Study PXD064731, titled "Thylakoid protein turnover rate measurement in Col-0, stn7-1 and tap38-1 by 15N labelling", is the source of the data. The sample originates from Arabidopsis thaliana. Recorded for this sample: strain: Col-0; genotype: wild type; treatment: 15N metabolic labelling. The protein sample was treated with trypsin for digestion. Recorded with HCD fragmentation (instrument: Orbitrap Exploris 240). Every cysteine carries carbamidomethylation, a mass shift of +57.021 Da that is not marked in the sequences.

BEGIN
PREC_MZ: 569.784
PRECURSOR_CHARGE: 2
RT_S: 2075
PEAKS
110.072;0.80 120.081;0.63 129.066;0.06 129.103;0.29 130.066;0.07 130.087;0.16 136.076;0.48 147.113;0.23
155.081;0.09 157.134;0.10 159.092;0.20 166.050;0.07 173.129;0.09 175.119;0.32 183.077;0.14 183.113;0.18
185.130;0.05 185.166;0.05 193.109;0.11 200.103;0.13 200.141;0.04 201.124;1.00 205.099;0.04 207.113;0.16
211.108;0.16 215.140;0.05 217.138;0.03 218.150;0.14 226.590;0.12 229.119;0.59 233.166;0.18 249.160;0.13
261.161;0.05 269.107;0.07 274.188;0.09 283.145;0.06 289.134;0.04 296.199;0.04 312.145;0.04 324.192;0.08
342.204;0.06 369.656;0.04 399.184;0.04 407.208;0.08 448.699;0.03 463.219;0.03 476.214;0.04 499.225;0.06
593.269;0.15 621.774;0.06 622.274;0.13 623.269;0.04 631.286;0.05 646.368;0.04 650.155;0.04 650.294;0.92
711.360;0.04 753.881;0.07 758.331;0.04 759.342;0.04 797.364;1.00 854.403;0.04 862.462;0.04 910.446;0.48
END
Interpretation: EVIFGGETMR
Posterior probability: 0.99
PTMs: none
Calculated monoisotopic mass: 1137.5488 Da
Explained intensity: 53%
Bonds covered: 6 of 9
Protein's organism: Arabidopsis thaliana
Specificity: one end was not made by the enzyme
Order taken from the database: E1-V2, G6-E7, T8-M9
Marked peaks: 175.119 y1; 407.208 y3; 593.269 y5; 650.294 y6; 797.364 y7; 399.184 y7++; 910.446 y8; 229.119 b2; 342.204 b3; 289.134 y2-NH3; 211.108 b2-H2O; 324.192 b3-H2O; 201.124 a2; 205.099 internal FG; 233.166 internal IF-CO; 261.161 internal IF; 120.081 immonium F